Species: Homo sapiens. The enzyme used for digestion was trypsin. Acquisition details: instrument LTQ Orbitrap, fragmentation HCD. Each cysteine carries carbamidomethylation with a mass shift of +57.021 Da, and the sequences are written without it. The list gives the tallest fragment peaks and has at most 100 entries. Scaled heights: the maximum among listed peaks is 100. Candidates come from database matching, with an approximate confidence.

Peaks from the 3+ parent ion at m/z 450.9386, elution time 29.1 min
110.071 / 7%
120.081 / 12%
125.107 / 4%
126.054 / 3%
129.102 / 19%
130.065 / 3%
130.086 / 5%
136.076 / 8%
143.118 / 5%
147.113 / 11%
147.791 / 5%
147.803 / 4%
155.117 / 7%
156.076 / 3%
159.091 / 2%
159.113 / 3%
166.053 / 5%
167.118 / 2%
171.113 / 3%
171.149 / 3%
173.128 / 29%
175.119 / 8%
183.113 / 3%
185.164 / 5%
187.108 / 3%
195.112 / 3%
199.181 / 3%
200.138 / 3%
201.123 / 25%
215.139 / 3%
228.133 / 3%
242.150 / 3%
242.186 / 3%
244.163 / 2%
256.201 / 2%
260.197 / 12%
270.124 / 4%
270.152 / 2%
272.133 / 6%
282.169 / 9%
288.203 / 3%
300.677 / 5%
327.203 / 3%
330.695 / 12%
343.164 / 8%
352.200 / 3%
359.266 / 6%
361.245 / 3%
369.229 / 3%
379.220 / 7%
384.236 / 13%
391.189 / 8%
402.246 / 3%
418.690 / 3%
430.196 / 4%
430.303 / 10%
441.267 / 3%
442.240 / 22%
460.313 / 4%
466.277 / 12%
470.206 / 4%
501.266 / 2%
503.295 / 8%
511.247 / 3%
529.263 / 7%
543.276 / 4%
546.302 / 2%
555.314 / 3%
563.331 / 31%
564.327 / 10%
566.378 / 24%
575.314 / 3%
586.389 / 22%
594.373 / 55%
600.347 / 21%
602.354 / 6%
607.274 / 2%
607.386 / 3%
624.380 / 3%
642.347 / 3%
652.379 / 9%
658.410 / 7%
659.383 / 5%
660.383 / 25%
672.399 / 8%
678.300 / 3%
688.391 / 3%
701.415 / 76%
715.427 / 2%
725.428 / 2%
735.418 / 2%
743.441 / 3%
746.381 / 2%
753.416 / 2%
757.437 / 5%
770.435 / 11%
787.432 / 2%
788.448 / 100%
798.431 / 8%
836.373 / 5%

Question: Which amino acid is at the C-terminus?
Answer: Arginine, i.e. R.

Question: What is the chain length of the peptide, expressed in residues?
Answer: Residues: 12.

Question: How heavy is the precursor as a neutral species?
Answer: 1349.794 Da; that is (m/z − 1.00728) times 3.

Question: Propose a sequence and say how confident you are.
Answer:
1) RNLPLPPPPPPR 0.99

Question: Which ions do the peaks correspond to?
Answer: b(5) at 594.373; y(5) at 563.331; y(6) at 660.383; a(5) at 566.378; b(3) at 384.236; y(4) at 466.277; y(6)++ at 330.695; y(5)++ at 282.169; y(1) at 175.119; y(7)++ at 379.220; y(7) at 757.437; y(3)-NH3 at 352.200; y(3) at 369.229; y(5)-NH3 at 546.302

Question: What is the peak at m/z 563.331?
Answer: Identity of m/z 563.331: y(5) - the last 5 residues (PPPPR), charge 1+.